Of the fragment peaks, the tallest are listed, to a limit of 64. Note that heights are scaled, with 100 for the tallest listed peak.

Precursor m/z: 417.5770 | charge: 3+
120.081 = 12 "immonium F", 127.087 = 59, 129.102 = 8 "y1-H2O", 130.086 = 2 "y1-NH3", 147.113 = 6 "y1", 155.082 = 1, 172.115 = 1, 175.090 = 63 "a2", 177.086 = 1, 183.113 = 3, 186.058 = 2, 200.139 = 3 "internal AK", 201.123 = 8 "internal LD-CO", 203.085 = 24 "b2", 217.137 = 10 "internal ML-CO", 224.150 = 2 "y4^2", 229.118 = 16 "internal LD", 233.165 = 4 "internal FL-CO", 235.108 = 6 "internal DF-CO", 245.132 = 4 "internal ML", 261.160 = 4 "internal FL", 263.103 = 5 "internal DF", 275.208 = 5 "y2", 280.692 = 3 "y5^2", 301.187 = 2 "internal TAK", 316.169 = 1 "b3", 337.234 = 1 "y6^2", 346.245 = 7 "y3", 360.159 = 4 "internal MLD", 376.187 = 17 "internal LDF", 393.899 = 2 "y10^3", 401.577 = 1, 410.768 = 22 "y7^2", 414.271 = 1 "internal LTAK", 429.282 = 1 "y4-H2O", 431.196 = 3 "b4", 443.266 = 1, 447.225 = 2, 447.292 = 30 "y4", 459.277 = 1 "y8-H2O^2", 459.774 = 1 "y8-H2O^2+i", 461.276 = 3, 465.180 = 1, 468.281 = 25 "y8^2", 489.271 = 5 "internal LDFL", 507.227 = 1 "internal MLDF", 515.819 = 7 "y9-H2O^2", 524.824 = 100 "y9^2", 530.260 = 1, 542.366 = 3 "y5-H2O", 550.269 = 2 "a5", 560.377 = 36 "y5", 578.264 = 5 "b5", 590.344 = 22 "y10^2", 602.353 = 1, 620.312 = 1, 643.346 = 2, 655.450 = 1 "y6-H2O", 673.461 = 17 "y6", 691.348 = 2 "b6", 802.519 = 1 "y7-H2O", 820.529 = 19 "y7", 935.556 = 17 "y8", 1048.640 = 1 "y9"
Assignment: AMLDFLLTAKK
Estimated confidence: 99%
Could also be: n/a
Backbone bonds with an ion: 10 of 10

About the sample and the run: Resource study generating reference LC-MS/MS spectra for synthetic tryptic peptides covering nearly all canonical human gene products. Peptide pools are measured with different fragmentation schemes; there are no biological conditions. Sample details: run type: standard. Fragmentation technique: HCD. Material: synthetic peptides.